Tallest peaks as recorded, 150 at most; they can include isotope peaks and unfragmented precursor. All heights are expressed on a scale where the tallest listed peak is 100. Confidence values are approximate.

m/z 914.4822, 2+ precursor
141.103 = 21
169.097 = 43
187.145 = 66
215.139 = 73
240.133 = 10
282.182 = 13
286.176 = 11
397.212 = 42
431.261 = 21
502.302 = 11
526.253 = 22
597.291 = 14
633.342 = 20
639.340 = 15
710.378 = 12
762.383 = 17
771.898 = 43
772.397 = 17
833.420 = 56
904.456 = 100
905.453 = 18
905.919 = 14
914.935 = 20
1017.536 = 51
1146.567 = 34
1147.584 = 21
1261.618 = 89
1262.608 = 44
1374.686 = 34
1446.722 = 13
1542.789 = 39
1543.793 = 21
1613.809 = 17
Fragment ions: 141.103 -> internal AP-CO, 169.097 -> internal AP, 187.145 -> a2, 215.139 -> b2, 240.133 -> internal APA, 282.182 -> internal IAP, 286.176 -> b3, 397.212 -> internal PALD, 431.261 -> y4, 502.302 -> y5, 526.253 -> internal PALDE, 633.342 -> y6, 762.383 -> y7, 771.898 -> y15++, 772.397 -> y15++ M+1, 833.420 -> y8, 904.456 -> y9, 905.453 -> y9 M+1, 1017.536 -> y10, 1146.567 -> y11, 1261.618 -> y12, 1374.686 -> y13, 1542.789 -> y15, 1543.793 -> y15 M+1, 1613.809 -> y16
Top candidate: TIAPALDEIAAEMAGQVK, probability 0.99
Modified residues: none
Molecular formula: C79H134N20O27S
Precursor error: +2.8 ppm
Share of listed intensity explained: 85%
Bonds covered: 12 of 17
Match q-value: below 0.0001
Protein match: Thioredoxin (trx-1, Q57AF5)
Position in protein: 36-53
Order not shown by the fragments: T1-I2, P4-A5, G15-K18

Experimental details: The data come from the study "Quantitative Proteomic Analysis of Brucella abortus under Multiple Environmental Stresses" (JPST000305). Derived from Brucella abortus. Sample conditions: strain: 104-M; material: cells. The digesting enzyme was trypsin. The spectra were recorded on Q Exactive.